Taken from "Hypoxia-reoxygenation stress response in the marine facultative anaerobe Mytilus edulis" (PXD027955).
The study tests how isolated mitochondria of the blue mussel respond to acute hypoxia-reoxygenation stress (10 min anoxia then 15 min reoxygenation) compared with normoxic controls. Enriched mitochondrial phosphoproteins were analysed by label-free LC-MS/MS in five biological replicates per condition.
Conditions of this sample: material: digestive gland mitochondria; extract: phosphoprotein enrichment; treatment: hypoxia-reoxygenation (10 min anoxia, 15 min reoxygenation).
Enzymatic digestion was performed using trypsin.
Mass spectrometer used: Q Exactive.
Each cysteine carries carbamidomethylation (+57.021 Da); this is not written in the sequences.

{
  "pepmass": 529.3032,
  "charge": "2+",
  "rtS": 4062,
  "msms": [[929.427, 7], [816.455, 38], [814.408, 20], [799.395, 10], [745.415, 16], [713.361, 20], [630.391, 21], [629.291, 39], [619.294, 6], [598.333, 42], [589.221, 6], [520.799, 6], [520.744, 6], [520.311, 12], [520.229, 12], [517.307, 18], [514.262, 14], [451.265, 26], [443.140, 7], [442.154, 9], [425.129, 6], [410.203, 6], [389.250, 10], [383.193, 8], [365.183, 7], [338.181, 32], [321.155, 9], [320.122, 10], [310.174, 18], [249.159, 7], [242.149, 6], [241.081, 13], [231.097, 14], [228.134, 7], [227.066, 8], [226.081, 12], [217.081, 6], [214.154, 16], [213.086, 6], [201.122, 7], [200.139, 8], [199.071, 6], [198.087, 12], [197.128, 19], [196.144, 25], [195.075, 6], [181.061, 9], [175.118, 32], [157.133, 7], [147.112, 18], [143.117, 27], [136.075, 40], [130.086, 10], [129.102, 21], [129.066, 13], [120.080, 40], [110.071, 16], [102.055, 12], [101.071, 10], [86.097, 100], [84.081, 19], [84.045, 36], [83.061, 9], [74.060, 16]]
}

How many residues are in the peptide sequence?
Its length is 9 residues.

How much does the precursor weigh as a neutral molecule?
1056.592 Da. Working: subtract the proton mass 1.00728 from the m/z, then multiply by 2.

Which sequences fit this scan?
QIADIQLTR
Confidence: confident

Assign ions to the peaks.
74.06 imm(T); 84.05 imm(Q-NH3); 86.10 imm(L/I); 101.07 a1; 175.12 y1; 214.15 a2; 242.15 b2; 389.25 y3; 410.20 b4-H2O; 517.31 y4; 630.39 y5; 745.42 y6; 816.46 y7